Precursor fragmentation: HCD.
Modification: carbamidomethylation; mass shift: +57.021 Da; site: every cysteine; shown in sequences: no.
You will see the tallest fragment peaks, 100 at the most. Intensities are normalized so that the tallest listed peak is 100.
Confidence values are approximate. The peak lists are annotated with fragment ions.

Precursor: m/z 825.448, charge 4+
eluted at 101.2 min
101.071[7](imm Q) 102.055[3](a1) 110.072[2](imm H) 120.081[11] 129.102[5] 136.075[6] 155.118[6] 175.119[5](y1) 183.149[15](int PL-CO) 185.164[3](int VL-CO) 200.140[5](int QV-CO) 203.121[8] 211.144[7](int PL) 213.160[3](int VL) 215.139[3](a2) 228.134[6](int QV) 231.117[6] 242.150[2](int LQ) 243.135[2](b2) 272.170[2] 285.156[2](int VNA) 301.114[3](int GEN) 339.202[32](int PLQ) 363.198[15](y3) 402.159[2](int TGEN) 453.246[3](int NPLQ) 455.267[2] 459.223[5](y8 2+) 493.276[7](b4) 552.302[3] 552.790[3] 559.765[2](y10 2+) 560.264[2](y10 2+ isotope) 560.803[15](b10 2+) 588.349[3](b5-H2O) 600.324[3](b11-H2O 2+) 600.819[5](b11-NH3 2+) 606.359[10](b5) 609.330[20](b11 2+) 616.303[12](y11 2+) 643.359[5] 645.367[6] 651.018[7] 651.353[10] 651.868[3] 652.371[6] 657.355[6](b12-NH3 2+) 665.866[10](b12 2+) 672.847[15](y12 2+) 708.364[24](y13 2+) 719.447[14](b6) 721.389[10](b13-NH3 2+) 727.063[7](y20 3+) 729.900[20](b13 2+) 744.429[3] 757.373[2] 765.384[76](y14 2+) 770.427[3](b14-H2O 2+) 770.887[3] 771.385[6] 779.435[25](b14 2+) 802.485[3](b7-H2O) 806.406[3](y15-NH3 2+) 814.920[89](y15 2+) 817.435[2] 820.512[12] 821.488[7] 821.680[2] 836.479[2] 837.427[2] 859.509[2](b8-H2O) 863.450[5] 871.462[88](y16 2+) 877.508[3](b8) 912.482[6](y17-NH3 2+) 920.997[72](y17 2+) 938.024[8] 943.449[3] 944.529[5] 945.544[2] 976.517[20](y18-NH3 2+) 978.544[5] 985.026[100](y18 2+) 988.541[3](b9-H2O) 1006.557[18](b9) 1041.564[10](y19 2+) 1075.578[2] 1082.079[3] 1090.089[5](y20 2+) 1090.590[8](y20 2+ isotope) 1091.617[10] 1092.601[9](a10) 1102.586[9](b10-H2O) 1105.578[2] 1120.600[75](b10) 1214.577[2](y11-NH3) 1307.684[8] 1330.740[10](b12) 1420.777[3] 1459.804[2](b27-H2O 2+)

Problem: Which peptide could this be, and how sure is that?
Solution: EIIHLLTGENPLQVLVNAIINSGPREDSTR (0.99)

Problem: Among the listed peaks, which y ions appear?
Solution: y1, y3, y8, y10, y11, y12, y13, y14, y15, y16, y17, y18, y19 and y20.

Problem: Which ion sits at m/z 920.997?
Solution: m/z 920.997 is labelled y17 2+, which refers to the last 17 residues (VLVNAIINSGPREDSTR), charge 2+.

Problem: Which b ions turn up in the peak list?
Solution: b2, b4, b5, b6, b8, b9, b10, b11, b12, b13 and b14.

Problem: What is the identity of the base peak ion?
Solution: What appears at m/z 985.026 is y18 2+, namely the last 18 residues (QVLVNAIINSGPREDSTR), charge 2+.